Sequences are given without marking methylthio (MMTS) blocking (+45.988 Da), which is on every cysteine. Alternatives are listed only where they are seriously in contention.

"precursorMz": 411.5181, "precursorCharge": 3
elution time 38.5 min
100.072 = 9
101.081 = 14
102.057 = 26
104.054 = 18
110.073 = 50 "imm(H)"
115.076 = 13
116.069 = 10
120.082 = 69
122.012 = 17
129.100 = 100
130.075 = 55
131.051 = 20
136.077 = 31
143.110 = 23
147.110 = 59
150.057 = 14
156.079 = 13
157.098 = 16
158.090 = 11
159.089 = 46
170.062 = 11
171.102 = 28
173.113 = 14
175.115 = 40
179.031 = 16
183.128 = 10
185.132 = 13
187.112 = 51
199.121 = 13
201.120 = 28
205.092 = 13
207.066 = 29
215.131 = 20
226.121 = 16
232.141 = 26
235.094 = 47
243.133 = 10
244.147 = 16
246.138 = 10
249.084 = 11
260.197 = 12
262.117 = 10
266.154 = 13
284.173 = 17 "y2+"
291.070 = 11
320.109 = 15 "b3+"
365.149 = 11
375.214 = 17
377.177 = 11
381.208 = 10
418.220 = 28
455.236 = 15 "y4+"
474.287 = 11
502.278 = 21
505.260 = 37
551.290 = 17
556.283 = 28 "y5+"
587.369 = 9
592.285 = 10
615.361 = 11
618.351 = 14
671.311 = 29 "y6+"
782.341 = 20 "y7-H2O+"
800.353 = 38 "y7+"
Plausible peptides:
  LGCIEDTGNHK - secure
Molecular formula: C49H81N15O18S2 | Precursor error: -0.1 ppm | Precursor neutral mass: 1231.532 Da | Residues the ladder does not order: L1-C3, G8-N9, H10-K11

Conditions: Taxon: Solanum tuberosum. The study compares tuber proteomes of potato cultivars and diploid Solanum hybrid clones that are highly resistant or susceptible to the soft-rot bacterium Dickeya solani. Tubers were wounded and inoculated with bacteria, mock-inoculated with water, or left intact, and sampled 8 hours later for label-free proteomics. The sample: material: tuber tissue. For digestion, trypsin was used. These spectra were measured on Q Exactive.